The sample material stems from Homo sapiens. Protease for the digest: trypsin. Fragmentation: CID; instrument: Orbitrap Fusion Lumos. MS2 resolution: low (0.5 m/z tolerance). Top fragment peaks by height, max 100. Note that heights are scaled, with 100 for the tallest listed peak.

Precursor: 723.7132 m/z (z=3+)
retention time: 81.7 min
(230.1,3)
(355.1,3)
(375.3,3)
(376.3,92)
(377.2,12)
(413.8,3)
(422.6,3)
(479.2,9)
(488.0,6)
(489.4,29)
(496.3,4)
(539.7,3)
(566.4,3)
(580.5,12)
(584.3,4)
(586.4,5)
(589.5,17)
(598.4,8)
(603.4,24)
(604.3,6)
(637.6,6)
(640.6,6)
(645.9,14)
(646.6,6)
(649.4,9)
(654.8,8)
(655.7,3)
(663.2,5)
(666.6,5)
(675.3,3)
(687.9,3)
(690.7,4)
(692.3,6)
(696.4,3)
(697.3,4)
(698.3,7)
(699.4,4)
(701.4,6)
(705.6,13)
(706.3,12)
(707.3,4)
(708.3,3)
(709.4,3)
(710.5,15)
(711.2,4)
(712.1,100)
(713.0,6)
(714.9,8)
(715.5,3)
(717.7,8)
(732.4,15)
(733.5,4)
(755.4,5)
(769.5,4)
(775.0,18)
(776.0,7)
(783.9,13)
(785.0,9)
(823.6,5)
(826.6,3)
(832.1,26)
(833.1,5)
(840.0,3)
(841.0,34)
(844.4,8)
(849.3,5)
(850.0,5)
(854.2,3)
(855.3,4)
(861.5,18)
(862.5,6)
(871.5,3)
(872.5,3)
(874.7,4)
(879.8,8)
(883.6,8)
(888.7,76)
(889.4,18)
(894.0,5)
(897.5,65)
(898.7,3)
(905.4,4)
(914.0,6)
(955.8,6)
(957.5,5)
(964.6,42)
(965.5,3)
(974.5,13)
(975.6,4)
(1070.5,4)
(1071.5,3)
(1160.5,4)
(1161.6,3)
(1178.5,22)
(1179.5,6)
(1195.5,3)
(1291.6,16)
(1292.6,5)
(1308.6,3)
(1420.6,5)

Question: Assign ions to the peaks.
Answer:
| m/z | ion |
|---|---|
| 376.3 | y1+ |
| 489.4 | y2+ |
| 603.4 | y3+ |
| 732.4 | y4+ |
| 861.5 | y5+ |
| 974.5 | y6+ |
| 649.4 | y9++ |
| 914.0 | y14++ |
| 964.6 | y15++ |
| 872.5 | b8+ |
| 1195.5 | b11+ |
| 598.4 | b11++ |
| 1308.6 | b12+ |
| 654.8 | b12++ |
| 783.9 | b14++ |
| 841.0 | b15++ |
| 897.5 | b16++ |
| 586.4 | y3-NH3+ |
| 584.3 | b5-NH3+ |
| 698.3 | b6-H2O+ |
| 1178.5 | b11-NH3+ |
| 589.5 | b11-H2O++ |
| 1291.6 | b12-NH3+ |
| 645.9 | b12-H2O++ |
| 710.5 | b13-H2O++ |
| 775.0 | b14-H2O++ |
| 832.1 | b15-H2O++ |
| 888.7 | b16-H2O++ |
| 844.4 | y5-NH3+ or a8+ |
| 377.2 | y1+ iso1 |
| 604.3 | y3+ iso1 |
| 733.5 | y4+ iso1 |
| 862.5 | y5+ iso1 |
| 975.6 | y6+ iso1 |
| 1179.5 | b11-NH3+ iso1 |
| 1292.6 | b12-NH3+ iso1 |

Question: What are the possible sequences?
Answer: QLTEEDGVHSVIEENIK(+229.16)
Confidence in the match: 99%

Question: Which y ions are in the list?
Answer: y1, y2, y3, y4, y5, y6, y9, y14 and y15.

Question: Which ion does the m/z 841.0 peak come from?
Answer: At m/z 841.0 the ion is b15++, which denotes the first 15 residues (QLTEEDGVHSVIEEN), charge 2+.

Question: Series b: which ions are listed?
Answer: b8, b11, b12, b14, b15 and b16.